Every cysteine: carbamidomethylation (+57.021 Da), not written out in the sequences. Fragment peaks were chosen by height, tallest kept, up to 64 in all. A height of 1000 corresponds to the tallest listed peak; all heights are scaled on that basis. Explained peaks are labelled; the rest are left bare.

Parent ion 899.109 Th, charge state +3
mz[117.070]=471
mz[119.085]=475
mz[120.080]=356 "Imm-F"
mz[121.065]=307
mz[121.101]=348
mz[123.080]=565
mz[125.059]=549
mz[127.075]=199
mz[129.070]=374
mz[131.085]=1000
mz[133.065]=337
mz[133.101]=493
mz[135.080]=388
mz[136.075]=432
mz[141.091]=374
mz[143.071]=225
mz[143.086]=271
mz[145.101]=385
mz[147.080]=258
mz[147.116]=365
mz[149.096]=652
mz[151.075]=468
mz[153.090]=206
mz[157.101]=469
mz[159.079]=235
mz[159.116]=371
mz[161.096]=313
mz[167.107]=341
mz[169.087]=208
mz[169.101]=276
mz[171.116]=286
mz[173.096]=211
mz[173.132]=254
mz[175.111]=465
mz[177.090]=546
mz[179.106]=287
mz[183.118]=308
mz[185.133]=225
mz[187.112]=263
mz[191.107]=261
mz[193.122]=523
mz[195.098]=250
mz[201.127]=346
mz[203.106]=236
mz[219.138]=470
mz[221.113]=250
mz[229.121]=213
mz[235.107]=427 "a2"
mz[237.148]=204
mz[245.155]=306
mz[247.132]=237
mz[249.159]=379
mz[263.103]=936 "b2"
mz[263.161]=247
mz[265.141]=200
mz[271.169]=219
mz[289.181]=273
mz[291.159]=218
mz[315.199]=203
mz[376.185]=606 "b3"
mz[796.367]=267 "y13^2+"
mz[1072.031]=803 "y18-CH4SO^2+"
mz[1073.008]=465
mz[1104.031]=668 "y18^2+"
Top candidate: DFLLPFLEEPM(ox)DTEADLQFRPR - unlikely, 35%
Neutral mass: 2694.305 Da

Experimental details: Species: Homo sapiens. The protease here was trypsin. What were the spectra measured on? Q Exactive HF.